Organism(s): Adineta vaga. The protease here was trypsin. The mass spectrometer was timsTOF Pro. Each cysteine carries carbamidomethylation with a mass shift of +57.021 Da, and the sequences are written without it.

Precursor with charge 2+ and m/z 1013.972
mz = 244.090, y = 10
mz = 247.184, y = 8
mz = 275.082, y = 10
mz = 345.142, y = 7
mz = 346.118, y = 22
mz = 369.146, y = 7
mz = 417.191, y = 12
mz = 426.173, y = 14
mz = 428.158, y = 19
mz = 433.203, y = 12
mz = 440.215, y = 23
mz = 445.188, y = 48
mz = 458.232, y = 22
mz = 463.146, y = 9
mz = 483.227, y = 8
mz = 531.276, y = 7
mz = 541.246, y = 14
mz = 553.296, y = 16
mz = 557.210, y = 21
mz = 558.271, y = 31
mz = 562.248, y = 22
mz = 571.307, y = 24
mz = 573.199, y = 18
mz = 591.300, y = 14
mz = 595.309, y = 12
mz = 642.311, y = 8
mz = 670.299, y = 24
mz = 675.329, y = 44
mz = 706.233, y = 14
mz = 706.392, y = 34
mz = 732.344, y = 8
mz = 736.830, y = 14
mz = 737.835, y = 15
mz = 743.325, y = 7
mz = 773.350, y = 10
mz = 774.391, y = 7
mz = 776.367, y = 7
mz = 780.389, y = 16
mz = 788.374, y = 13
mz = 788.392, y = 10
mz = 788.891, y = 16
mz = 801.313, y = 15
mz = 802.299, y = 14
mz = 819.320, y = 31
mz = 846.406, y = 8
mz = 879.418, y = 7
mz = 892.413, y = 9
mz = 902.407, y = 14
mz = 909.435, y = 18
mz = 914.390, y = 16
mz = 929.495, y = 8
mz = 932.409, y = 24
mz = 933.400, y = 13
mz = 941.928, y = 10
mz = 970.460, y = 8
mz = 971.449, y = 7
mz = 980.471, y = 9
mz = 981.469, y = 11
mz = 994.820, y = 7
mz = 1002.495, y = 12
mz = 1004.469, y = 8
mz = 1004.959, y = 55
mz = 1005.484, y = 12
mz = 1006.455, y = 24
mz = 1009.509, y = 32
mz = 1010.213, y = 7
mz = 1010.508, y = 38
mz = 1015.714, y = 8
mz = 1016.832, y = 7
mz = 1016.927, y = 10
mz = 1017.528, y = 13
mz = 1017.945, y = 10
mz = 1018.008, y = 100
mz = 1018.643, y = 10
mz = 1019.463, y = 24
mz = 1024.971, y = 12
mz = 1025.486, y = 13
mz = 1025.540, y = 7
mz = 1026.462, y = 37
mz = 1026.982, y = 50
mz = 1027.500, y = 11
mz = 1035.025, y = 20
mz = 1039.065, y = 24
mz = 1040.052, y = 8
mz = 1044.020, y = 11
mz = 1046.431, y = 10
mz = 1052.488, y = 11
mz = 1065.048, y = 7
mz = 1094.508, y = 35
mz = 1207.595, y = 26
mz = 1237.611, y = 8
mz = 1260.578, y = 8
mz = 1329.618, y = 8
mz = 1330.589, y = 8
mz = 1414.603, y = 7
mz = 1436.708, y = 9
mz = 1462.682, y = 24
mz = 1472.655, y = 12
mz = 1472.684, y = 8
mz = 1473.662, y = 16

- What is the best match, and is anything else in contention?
  #1 SHSGGMIYCFLVLENGDK	99%

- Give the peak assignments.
  b4 369.146 | b5 426.173 | y4 433.203 | b6 557.210 | y5 562.248 | b7 670.299 | y6 675.329 | y7 774.391 | b17-NH3++ 932.409 | y17++ 970.460 | parent-H2O++ 1004.959 | y9-NH3 1017.528
Probably mixed in: DQMSEDLINAENAYADVK (2+), giving b2 244.090 | y5 595.309 | b6 706.233 | y7 780.389 | b7 819.320 | y8 909.435 | y9 980.471 | y10 1094.508 | y11 1207.595